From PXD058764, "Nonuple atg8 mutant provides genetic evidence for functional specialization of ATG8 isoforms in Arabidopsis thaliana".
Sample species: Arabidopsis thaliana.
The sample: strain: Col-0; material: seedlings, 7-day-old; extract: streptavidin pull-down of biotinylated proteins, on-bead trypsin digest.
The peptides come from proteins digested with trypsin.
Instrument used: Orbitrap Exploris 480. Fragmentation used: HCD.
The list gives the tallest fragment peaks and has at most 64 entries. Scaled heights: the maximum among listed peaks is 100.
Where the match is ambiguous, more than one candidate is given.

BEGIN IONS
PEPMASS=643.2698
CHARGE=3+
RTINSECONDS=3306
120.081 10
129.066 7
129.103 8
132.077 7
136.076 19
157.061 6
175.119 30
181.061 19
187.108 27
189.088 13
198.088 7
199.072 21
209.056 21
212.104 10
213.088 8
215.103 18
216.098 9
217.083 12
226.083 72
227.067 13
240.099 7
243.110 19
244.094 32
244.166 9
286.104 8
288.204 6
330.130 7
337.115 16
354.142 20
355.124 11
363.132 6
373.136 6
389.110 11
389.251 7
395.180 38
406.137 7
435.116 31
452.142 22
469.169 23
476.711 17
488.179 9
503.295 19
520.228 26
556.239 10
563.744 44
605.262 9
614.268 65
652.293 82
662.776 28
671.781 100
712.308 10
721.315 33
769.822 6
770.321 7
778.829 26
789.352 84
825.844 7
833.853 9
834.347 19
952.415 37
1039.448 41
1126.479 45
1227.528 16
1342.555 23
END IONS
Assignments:
175.119 y1
288.204 y2
389.251 y3
503.295 y4
652.293 y5
789.352 y6
395.180 y6(2+)
952.415 y7
476.711 y7(2+)
1039.448 y8
520.228 y8(2+)
1126.479 y9
563.744 y9(2+)
1227.528 y10
614.268 y10(2+)
1342.555 y11
671.781 y11(2+)
721.315 y12(2+)
778.829 y13(2+)
244.094 b2
605.262 y10-H2O(2+)
662.776 y11-H2O(2+)
712.308 y12-H2O(2+)
769.822 y13-H2O(2+)
770.321 y13-NH3(2+)
833.853 y14-H2O(2+)
834.347 y14-NH3(2+)
226.083 b2-H2O
227.067 b2-NH3
354.142 b3-H2O
355.124 b3-NH3
469.169 b4-H2O
216.098 a2
187.108 int. DV-CO
189.088 int. TS
199.072 int. DT-H2O
215.103 int. DV
217.083 int. DT
243.110 int. NQ
330.130 int. DVD
136.076 Y immonium
Peptide: ENQDVDTSSYHC(mmts)NTLR 99%
Mods: methylthio (MMTS) blocking on C12; Molecular formula: C76H118N24O31S2; Calculated monoisotopic mass: 1926.7836 Da; Precursor mass error: +2.0 ppm; Bond coverage: 14 of 15; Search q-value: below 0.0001; Residues whose order the peaks leave open: E1-N2